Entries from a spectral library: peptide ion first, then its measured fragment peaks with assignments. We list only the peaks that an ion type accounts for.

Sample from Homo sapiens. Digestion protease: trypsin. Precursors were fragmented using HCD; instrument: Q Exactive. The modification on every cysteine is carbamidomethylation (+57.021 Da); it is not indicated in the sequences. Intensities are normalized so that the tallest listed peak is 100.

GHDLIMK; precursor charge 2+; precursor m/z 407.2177
147.113 100 y1
167.093 60 a2
195.088 84 b2
229.117 18 internal DL
278.153 68 y2
310.114 87 b3
423.198 96 b4
Estimated confidence: 99%

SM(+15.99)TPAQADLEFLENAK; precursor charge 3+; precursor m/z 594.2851
147.113 12 y1
200.104 15 internal AQ
201.123 40 y2-NH3
215.139 18 internal LE-CO
218.150 16 y2
235.074 38 b2
243.134 19 internal LE
272.123 12 b3-CH4SO
297.156 46 internal PAQ
315.164 11 y3-NH3
332.193 62 y3
336.121 19 b3
357.176 10 internal LEN
443.224 39 y4-H2O
461.235 66 y4
483.219 52 internal PAQAD
486.203 14 b5-H2O
504.215 18 b5
574.319 51 y5
632.274 16 b6
721.386 100 y6
832.418 16 y7-H2O
850.430 47 y7
Estimated confidence: 99%